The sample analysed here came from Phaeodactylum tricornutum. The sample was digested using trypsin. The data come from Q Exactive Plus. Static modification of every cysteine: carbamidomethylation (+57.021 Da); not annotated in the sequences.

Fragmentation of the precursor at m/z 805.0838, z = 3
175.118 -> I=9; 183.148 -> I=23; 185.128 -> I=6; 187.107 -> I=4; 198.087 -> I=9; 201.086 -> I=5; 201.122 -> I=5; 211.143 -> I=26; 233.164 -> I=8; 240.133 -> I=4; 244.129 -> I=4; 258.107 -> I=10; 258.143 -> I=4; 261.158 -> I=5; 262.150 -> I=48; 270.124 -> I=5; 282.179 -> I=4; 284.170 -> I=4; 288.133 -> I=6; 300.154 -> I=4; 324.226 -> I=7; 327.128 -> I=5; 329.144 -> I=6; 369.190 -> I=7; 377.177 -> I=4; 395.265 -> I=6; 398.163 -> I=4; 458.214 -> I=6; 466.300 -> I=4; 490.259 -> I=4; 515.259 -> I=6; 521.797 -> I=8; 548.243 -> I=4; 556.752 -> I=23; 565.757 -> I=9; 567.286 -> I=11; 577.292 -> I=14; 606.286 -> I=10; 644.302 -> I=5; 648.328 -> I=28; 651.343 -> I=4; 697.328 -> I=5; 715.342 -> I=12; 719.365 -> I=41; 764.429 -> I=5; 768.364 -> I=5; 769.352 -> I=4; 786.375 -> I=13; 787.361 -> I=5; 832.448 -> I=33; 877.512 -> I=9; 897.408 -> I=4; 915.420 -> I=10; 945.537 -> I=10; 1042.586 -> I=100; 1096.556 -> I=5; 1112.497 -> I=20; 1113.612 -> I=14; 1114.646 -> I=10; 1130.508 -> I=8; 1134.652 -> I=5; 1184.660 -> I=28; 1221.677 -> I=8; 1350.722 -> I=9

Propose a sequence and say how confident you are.
WTVQEAAEQSVAAPLIAASLDSR - 99%

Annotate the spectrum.
175.118 [y1], 183.148 [int(PL-CO)], 185.128 [int(IA)], 187.107 [int(SV)], 201.086 [int(EA)], 201.122 [int(TV)], 211.143 [int(PL)], 240.133 [int(AAP)], 258.107 [int(QE)], 258.143 [int(SVA)], 262.150 [y2], 270.124 [b2-H2O], 282.179 [int(APL)], 288.133 [b2], 324.226 [int(PLI)], 329.144 [int(QEA)], 369.190 [b3-H2O], 377.177 [y3], 395.265 [int(APLI)], 466.300 [int(PLIAA)], 490.259 [y4], 515.259 [b4], 521.797 [y10 2+], 577.292 [y5], 644.302 [b5], 648.328 [y6], 697.328 [b6-H2O], 715.342 [b6], 719.365 [y7], 768.364 [b7-H2O], 769.352 [b7-NH3], 786.375 [b7], 832.448 [y8], 897.408 [b8-H2O], 915.420 [b8], 945.537 [y9], 1042.586 [y10], 1112.497 [b10-H2O], 1130.508 [b10], 1184.660 [y12]
Further peaks fit a co-eluting peptide: IFESGSILLYLAER (2+), giving 261.158 [b2], 651.343 [y5], 764.429 [y6], 877.512 [y7], 1134.652 [y10], 1221.677 [y11], 1350.722 [y12]